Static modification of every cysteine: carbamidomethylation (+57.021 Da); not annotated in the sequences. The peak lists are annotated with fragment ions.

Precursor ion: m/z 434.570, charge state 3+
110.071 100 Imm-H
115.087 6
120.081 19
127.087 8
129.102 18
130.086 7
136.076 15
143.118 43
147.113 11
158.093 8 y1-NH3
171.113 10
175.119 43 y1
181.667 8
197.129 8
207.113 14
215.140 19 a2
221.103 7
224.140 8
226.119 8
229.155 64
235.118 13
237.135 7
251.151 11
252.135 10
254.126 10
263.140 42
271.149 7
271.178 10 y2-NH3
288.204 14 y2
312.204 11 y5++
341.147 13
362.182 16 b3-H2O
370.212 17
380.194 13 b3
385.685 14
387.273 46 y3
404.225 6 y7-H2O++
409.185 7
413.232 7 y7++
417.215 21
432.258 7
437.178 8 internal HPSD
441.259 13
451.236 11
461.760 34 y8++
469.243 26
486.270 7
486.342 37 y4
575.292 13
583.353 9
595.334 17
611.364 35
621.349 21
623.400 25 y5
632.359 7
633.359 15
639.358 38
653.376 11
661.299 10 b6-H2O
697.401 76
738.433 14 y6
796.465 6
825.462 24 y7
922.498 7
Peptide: ELHPSDHVVIR
Conf.: 0.99
Mods: none
Elemental formula: C57H92N18O17
Explained intensity: 38%
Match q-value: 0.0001
Taxon: Mycobacterium tuberculosis
Order not fixed by the main ion series: E1-H3

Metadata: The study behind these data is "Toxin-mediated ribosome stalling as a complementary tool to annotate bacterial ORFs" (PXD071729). Species sampled: Mycobacterium tuberculosis H37Rv. enzyme=trypsin. Instrument used: Orbitrap Eclipse.